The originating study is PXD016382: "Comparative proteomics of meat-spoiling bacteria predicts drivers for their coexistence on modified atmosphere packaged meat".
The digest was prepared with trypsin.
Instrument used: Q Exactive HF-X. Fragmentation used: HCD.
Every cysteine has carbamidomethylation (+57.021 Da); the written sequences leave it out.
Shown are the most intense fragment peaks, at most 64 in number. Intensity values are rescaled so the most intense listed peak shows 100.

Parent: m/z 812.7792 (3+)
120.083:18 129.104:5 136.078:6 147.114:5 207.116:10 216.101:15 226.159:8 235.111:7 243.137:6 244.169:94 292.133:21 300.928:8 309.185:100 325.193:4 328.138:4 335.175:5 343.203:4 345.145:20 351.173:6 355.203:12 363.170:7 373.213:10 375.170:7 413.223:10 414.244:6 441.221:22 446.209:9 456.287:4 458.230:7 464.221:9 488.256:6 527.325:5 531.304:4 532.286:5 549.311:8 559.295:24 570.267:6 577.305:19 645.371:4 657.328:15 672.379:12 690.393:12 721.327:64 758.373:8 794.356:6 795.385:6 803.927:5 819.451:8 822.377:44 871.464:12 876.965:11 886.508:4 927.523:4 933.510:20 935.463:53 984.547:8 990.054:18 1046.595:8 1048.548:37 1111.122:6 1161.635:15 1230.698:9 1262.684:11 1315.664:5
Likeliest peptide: TNELLLDAQAHPEKYPNLTIR - strong
Formula: C108H174N30O34 | Backbone bonds with an ion: 7 of 20 | Precursor neutral mass: 2435.316 Da
Fragment ions: 933.510 is y16^2; 345.145 is b3; 990.054 is y17^2; 216.101 is b2; 876.965 is y15^2; 1230.698 is y10; 1046.595 is y18^2; 819.451 is y14^2; 458.230 is b4; 136.078 is imm(Y); 1111.122 is y19^2